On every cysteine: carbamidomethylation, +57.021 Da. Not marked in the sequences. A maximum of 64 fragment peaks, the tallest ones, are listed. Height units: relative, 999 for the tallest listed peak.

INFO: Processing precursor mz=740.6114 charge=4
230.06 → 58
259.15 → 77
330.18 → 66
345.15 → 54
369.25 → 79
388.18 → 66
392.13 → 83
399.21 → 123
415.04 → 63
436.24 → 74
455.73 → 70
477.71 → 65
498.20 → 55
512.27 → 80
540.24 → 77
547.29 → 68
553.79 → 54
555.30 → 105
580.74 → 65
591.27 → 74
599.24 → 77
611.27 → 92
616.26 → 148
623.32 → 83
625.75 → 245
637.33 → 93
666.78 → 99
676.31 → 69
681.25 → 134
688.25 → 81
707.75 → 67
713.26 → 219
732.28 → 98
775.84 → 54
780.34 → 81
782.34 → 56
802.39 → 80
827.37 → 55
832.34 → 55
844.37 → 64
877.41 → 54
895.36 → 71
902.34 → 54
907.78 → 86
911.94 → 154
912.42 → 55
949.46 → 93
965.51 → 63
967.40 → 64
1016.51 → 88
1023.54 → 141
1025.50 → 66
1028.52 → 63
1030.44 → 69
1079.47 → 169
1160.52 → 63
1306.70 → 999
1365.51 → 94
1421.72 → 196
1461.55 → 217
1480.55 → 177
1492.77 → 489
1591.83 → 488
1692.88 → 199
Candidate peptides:
- IAQNDHDLGDTSTVADPSVINHLFSHR (confidence 0.90)
PTMs: none; Formula: C126H195N39O44; Calculated mass: 2958.4220 Da; Share of listed intensity explained: 44%; Cleavages seen: 11 of 26; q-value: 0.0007; Protein match: Acetyl-coenzyme A synthetase, cytoplasmic (Acss2, Q9QXG4); Location: 670-696; Neutral mass: 2958.416 Da
Assigned peaks: y5++ 330.18, y3 399.21, y11+++ 436.24, y7++ 455.73, y8++ 512.27, b10++ 540.24, b16++ 827.37, y26+++ 949.46, y8 1023.54, b20++ 1025.50, b10 1079.47, y11 1306.70, y12 1421.72, y13 1492.77, y14 1591.83, y15 1692.88

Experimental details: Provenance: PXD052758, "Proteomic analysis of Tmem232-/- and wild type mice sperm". This one is from Mus musculus. Sample details: material: sperm from caudal epididymis; time: 8 weeks old; multiplexed genotypes: Tmem232 knockout and wild type. Proteins were digested with trypsin. The peptides were measured on timsTOF Pro. These are deconvoluted peaks, so an ion of higher charge, the precursor included, can appear at its 1+ m/z.